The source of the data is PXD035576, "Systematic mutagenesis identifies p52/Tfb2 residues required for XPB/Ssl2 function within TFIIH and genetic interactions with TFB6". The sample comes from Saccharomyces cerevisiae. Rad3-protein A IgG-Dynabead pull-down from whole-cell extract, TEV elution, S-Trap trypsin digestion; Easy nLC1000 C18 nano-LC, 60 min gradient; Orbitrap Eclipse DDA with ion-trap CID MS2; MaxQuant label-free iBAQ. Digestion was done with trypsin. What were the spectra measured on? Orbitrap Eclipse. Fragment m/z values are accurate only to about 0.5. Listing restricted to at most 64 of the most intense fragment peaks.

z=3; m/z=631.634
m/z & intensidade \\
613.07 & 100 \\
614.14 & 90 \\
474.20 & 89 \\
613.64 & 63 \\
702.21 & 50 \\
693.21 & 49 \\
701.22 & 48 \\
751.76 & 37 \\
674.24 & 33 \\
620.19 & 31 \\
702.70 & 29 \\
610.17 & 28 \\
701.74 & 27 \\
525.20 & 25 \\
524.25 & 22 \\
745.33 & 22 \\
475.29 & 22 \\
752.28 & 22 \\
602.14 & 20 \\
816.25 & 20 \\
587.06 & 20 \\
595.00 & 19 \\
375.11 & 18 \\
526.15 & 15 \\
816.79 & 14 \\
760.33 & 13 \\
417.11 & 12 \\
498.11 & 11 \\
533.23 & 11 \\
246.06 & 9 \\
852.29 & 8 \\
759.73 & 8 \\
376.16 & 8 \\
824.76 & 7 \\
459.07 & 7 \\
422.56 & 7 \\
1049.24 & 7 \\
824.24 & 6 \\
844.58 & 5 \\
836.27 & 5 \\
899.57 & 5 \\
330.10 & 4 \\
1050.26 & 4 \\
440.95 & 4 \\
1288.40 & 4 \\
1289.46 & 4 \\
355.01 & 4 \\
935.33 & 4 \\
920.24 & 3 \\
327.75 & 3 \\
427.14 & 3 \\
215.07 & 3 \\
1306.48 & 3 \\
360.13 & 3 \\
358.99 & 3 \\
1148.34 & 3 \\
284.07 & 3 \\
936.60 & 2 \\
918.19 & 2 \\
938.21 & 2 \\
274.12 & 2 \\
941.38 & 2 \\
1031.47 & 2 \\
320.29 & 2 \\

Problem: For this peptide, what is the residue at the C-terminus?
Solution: R, arginine.

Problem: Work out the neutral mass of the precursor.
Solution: 1891.880 Da; that is (m/z − 1.00728) times 3.

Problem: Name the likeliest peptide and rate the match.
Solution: VDDEGDM(+15.99)ASLVASIVEAR
Chance of being right: 99%

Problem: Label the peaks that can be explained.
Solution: 613.07 b6-H2O | 474.20 y4 | 701.22 b14-H2O++ | 674.24 y6 | 610.17 b12++ | 525.20 b10++ | 745.33 y7 | 475.29 y4 13C | 375.11 y3 | 760.33 b15++ | 498.11 b5-H2O | 246.06 y2 | 459.07 b4 | 1049.24 b10 | 824.24 b16++ | 330.10 b3 | 1050.26 b10 13C | 1288.40 b13-H2O | 1289.46 b13-H2O 13C | 215.07 b2 | 1306.48 b13 | 1148.34 b11 | 918.19 b9-H2O

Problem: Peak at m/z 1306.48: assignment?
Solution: That's b13 at m/z 1306.48, in other words the first 13 residues (VDDEGDMASLVAS), charge 1+.